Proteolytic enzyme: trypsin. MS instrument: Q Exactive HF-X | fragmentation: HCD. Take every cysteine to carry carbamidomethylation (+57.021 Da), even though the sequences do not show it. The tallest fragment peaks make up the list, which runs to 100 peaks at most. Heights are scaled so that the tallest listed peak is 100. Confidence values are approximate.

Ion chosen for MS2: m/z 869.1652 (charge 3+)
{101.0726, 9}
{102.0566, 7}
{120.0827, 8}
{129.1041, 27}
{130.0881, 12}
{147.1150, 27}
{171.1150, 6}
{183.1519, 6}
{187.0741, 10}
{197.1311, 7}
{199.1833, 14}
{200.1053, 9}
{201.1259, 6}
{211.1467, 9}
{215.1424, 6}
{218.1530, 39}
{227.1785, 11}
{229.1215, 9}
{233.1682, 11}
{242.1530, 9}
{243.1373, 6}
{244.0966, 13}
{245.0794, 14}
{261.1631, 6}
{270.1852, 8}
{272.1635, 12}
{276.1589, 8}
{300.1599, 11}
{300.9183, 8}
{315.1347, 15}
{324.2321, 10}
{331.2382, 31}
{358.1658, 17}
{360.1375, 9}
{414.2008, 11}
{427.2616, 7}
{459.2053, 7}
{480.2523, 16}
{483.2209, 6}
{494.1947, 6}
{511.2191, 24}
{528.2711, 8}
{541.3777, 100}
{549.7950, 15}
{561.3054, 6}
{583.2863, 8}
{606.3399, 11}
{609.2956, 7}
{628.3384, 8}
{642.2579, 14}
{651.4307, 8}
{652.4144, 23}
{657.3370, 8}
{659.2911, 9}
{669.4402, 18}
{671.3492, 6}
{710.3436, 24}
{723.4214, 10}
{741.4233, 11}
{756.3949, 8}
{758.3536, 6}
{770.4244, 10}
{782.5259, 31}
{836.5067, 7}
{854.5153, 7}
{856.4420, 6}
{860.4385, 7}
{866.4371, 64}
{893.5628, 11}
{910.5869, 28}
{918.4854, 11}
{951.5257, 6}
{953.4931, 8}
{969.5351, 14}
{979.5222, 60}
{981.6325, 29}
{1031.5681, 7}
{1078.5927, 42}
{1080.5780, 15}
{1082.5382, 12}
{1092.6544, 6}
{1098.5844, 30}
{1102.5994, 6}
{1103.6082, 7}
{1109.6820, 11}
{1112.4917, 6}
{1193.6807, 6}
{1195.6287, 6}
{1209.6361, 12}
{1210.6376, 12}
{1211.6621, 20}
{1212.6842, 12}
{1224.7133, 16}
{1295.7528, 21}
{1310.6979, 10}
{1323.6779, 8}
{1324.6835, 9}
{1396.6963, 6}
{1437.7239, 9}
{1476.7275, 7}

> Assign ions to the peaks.
Q immonium	101.0726
a1	102.0566
y1-H2O	129.1041
y1-NH3	130.0881
y1	147.1150
y2-NH3	201.1259
a2	215.1424
y2	218.1530
b2	243.1373
internal ADQ	315.1347
internal PIL	324.2321
y3	331.2382
internal IDE	358.1658
internal VADQ	414.2008
y5	541.3777
b9^2+	549.7950
b10^2+	606.3399
b5	628.3384
y6-NH3	652.4144
y6	669.4402
b6	741.4233
y7	782.5259
b7-H2O	836.5067
b7	854.5153
y8-NH3	893.5628
y8	910.5869
b8-H2O	951.5257
b8	969.5351
y9	981.6325
b9-H2O	1080.5780
y10-NH3	1092.6544
b9	1098.5844
y10	1109.6820
b10	1211.6621
y11	1224.7133
y12	1295.7528

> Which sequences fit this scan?
ELKEQIIDEIVADQAQLQPILAK
Conf.: 99%